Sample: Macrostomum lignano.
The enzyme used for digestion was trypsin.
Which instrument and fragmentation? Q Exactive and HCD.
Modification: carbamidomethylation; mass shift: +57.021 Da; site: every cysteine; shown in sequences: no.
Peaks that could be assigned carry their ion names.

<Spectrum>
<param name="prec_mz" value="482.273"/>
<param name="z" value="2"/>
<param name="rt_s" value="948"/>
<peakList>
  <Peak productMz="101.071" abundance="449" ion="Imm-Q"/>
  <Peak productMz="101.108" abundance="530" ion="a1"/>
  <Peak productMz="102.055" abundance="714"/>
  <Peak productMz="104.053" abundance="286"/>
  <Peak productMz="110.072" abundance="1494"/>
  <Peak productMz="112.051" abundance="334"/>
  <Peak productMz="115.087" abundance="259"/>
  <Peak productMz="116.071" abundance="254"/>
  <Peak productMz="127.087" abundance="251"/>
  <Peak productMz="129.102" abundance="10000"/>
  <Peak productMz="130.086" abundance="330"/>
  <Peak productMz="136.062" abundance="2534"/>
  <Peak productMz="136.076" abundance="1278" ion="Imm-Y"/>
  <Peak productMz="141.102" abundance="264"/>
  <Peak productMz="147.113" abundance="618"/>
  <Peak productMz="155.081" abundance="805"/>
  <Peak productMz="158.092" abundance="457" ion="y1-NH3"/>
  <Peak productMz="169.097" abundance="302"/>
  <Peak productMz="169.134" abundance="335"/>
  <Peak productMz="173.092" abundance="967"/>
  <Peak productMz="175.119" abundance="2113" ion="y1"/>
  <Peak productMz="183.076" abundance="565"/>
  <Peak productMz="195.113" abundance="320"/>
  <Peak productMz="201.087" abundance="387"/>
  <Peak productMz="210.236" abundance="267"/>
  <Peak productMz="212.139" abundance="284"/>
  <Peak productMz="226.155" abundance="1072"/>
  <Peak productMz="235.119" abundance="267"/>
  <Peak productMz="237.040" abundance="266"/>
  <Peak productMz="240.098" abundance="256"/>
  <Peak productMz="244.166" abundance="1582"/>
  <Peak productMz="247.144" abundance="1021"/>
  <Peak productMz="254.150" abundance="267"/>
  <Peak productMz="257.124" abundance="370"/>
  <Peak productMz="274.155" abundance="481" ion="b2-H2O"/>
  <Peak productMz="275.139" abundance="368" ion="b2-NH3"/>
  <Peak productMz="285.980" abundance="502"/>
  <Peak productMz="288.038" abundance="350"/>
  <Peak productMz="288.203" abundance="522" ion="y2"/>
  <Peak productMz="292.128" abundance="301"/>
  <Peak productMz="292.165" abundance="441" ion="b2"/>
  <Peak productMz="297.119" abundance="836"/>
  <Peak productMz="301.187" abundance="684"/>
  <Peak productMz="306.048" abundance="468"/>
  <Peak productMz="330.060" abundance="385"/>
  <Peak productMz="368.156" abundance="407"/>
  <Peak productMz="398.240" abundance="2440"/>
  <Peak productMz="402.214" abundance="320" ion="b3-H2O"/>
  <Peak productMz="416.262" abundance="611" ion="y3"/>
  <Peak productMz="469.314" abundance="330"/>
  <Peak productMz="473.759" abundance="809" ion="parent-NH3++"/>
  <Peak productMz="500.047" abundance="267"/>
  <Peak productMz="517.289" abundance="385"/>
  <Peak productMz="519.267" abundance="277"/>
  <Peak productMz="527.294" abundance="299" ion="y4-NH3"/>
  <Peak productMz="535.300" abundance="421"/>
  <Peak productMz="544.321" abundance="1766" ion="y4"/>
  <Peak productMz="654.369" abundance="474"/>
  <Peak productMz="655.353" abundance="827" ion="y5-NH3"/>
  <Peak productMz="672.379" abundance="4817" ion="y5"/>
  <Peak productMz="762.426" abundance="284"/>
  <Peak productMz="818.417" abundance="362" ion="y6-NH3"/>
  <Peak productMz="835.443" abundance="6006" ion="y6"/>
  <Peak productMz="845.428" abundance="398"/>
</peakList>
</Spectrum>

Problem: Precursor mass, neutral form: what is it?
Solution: 962.531 Da, calculated as (m/z − 1.00728) × 2.

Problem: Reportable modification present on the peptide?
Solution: No, none to report.

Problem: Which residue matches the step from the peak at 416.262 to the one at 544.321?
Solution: The gap is 128.059, which matches glutamine (Q), residue mass 128.059.

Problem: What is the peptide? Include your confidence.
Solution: KYQQQLR, probability 0.99
Likely also present: EANLHPGPK, charge 2, m/z 481.76; its peaks: y1 147.113, b2 201.087, y2 244.166, y3 301.187, y4 398.240, y5 535.300, y7 762.426